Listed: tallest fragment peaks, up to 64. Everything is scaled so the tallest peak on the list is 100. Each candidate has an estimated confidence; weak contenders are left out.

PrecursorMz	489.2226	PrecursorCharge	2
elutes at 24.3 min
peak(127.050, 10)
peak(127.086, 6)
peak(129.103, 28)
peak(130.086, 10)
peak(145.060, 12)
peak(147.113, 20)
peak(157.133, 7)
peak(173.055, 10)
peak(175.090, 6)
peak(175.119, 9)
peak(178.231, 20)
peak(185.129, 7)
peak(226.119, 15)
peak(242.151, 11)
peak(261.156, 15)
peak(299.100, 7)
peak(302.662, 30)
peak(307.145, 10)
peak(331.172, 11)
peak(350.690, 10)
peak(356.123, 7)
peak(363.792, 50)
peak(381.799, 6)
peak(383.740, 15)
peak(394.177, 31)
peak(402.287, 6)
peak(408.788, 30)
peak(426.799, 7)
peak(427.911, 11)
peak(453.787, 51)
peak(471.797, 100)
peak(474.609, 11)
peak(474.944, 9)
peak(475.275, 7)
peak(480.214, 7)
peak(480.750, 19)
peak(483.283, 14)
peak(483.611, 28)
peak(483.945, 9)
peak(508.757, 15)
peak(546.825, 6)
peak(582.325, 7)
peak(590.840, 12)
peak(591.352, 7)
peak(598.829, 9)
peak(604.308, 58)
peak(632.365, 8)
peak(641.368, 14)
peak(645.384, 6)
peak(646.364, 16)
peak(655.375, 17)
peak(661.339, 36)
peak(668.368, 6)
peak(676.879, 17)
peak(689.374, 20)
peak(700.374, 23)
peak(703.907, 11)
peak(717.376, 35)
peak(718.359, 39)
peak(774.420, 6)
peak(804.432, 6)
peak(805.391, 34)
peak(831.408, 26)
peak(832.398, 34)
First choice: GDSGGPLSC[Carbamidomethyl]K - 99%
Mods: carbamidomethylation on C9
Calculated monoisotopic mass: 976.4284 Da
Precursor error: +2.3 ppm
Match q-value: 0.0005
Protein match: Coagulation factor XI (F11, Q91Y47)
Location: 572-581
Neutral mass: 976.431 Da
Order taken from the database: G1-D2, P6-L7
Identified fragments: y1-18 at 129.10, y1-17 at 130.09, a2 at 145.06, y1 at 147.11, b2 at 173.06, b4-18 at 299.10, y5^2 at 302.66, y2 at 307.15, y6^2 at 331.17, b5-18 at 356.12, y3 at 394.18, precursor-18^2 at 480.21, y6 at 661.34, y7 at 718.36, y8 at 805.39

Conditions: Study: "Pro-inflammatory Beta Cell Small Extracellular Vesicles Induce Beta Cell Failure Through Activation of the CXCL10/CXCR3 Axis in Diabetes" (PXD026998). The analysed material came from Mus musculus. Sample conditions: strain: MIN6; material: small extracellular vesicles from beta cells; treatment: pro-inflammatory cytokines. Proteolysis was carried out with trypsin. MS2 spectra: HCD, acquired on Orbitrap Fusion Lumos.